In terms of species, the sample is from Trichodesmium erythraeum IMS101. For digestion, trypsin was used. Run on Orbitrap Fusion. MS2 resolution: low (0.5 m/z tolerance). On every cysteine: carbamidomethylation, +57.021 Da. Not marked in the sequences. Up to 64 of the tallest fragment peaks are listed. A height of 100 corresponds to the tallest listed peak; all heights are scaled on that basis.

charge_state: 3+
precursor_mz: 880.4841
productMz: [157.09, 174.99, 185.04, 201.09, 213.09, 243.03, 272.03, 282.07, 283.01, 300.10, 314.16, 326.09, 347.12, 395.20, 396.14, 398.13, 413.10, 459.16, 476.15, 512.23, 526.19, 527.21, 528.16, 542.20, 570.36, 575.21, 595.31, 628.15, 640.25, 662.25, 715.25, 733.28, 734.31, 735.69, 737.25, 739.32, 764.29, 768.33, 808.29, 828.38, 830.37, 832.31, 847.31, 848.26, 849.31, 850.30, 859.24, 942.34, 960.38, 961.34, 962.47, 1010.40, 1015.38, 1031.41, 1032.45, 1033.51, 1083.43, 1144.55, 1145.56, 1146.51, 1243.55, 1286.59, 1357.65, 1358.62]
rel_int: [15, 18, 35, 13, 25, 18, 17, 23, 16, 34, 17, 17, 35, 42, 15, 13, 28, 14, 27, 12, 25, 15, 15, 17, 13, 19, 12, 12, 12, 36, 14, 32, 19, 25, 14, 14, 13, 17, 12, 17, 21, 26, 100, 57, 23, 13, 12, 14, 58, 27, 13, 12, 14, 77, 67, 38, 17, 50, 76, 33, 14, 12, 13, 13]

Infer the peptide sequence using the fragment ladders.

In neutral form, the 3+ precursor at m/z 880.4841 has a mass of 2638.430 Da.

For the y series, read from the C-terminus and start from water plus a proton (19.018):
y1 174.99: +155.97 = R
y3 347.12: +172.13 = possibly A + T, or D + G
y4 476.15: +129.03 = E
y5 575.21: +99.06 = V
y6 662.25: +87.04 = S
y7 733.28: +71.03 = A
y8 847.31: +114.03 = N
y9 960.38: +113.07 = L/I
y10 1031.41: +71.03 = A
y11 1144.55: +113.14 = L/I
y12 1243.55: +99.00 = V
y13 1357.65: +114.10 = N
Delta (MH+ - last y): 1281.79 = residues not identified by this step

Beginning at a proton (1.007), read the b ions from the N-terminus:
b2 213.09: +212.08 = possibly D + P, or L/I + V
b3 300.10: +87.01 = S
b4 413.10: +113.00 = L/I
b5 526.19: +113.09 = L/I
b6 640.25: +114.06 = N

b 640.25 plus y 1357.65 differs from the neutral mass plus two protons by 642.55 = residues not identified by this step

Together the steps give (212.08 Da)SLLN(642.55 Da)NVLALNASVE(172.13 Da)R, with each open stretch written as its mass. L is written for L/I.

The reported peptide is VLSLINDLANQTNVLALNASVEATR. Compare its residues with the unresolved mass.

212.08 Da is VL, whose residues add up to 212.152.
642.55 Da is DLANQT, whose residues add up to 642.297.
172.13 Da is AT, whose residues add up to 172.085.
The peptide's calculated mass is 2638.429 Da.

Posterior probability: 99%
Peak annotations: 174.99 y1 +R; 347.12 y3 +AT; 476.15 y4 +E; 575.21 y5 +V; 662.25 y6 +S; 733.28 y7 +A; 847.31 y8 +N; 960.38 y9 +L; 1031.41 y10 +A; 1144.55 y11 +L; 1243.55 y12 +V; 1357.65 y13 +N; 213.09 b2 +VL; 300.10 b3 +S; 413.10 b4 +L; 526.19 b5 +I; 640.25 b6 +N; 157.09 y1-H2O; 459.16 y4-NH3; 715.25 y7-H2O; 282.07 b3-H2O; 395.20 b4-H2O; 737.25 b7-H2O; 739.32 b14-H2O++; 185.04 a2; 272.03 a3; 396.14 b4-H2O isotope; 734.31 y7 isotope; 848.26 y8 isotope; 961.34 y9 isotope; 1358.62 y13 isotope